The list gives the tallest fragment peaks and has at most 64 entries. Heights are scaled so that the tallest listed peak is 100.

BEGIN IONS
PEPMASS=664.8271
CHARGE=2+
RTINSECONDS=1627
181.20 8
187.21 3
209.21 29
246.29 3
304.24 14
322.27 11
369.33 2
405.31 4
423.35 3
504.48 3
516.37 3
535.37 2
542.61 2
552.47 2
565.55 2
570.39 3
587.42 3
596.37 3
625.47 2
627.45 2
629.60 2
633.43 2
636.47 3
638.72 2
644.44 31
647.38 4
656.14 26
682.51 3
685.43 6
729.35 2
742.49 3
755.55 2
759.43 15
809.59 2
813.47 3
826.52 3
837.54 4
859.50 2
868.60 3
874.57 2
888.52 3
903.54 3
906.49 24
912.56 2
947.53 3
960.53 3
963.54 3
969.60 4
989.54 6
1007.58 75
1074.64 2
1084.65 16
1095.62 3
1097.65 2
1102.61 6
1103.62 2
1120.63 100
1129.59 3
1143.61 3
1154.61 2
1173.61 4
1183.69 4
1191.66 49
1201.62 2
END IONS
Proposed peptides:
1. HAITFDGAFHGR, confident, 99%
Modifications: none
Precursor mass error: -1.9 ppm
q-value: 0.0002
Measured neutral mass: 1327.640 Da
Order taken from the database: none
Ion assignments: y10 1120.63; y9 1007.58; y11 1191.66; y6 644.44; b2 209.21; precursor-H2O 2+ 656.14; y8 906.49; y7 759.43; b3-H2O 304.24; b3 322.27; a2 181.20; y10-H2O 1102.61; b6 685.43; y9-H2O 989.54; b4-H2O 405.31; y11-H2O 1173.61; y11 2+ 596.37; b4 423.35; y4 516.37; b8 813.47; y5 587.42; b9 960.53; y8-H2O 888.52; b5-H2O 552.47; y3 369.33; y6-NH3 627.45; b11 1154.61; b10 1097.65

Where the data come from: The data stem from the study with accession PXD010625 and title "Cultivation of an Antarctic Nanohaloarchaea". The sample: run type: fraction series; organism: Candidatus Nanohaloarchaeum antarcticus with Halorubrum lacusprofundi (enrichment co-culture); material: cells (whole cell protein extract); extract: SDS-PAGE gel slice, in-gel trypsin digest; fraction: gel slice 52-95 kDa. Cleaved with trypsin. The spectra were recorded on Orbitrap Fusion Lumos. Fragments were measured at unit resolution, so match them within 0.5 m/z.